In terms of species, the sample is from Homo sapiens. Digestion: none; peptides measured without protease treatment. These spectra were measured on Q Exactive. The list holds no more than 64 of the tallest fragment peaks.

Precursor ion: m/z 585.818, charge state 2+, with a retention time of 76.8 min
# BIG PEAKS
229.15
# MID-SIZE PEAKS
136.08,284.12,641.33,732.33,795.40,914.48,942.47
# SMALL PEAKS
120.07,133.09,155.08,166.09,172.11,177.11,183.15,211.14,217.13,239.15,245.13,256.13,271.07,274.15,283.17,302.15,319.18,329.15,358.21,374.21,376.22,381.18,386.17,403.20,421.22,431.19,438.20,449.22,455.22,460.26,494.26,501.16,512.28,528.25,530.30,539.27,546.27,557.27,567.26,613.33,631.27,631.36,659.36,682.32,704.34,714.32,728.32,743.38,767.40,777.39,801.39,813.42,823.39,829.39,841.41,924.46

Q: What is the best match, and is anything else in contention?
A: FPIPGEPGFPL [0.99]

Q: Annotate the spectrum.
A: 229.15 (y2 +PL), 376.22 (y3 +F), 530.30 (y5 +PG), 813.42 (y8 +PGE), 245.13 (b2 +FP), 358.21 (b3 +I), 512.28 (b5 +PG), 641.33 (b6 +E), 795.40 (b8 +PG), 942.47 (b9 +F), 211.14 (y2-H2O), 777.39 (b8-H2O), 924.46 (b9-H2O), 217.13 (a2), 613.33 (a6), 914.48 (a9), 155.08 (internal-PG), 284.12 (internal-PGE), 302.15 (internal-PGF), 381.18 (internal-PGEP), 431.19 (internal-EPGF), 438.20 (internal-PGEPG), 494.26 (internal-PIPGE)